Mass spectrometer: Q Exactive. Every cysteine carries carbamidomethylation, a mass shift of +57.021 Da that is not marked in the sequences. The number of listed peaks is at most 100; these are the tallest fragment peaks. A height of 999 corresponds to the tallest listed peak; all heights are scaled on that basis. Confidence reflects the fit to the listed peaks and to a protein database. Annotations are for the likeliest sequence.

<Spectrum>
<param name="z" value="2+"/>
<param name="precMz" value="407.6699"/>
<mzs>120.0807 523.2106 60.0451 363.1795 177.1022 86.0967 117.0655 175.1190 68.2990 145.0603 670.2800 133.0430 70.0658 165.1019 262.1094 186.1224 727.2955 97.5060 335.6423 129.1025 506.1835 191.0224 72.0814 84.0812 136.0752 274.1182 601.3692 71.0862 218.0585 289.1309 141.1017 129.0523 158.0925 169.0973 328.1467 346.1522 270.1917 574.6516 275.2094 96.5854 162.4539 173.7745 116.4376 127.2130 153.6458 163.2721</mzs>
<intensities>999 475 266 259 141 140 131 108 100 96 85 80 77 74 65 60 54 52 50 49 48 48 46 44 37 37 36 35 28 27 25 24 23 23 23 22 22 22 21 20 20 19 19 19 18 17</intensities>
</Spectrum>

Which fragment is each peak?
m/z 120.0807: F immonium
m/z 523.2106: y4+
m/z 60.0451: a1+
m/z 363.1795: y3+
m/z 117.0655: a2+
m/z 175.1190: y1+
m/z 145.0603: b2+
m/z 670.2800: y5+
m/z 133.0430: C(cam) immonium
m/z 262.1094: y4++
m/z 727.2955: y6+
m/z 335.6423: y5++
m/z 506.1835: y4-NH3+
m/z 274.1182: b3-H2O+
m/z 218.0585: internal CG
m/z 289.1309: y2-NH3+
m/z 158.0925: y1-NH3+
m/z 346.1522: y3-NH3+

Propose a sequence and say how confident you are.
SGFCGMR (99%)

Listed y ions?
y1, y3, y4, y5 and y6.

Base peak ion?
m/z: 120.0807 | Ion: F immonium | Description: the immonium ion of phenylalanine

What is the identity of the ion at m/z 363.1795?
That peak, m/z 363.1795, is y3+: the last 3 residues (GMR), charge 1+.

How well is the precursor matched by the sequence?
Theoretical m/z = 407.6704, thus error = -1.1 ppm.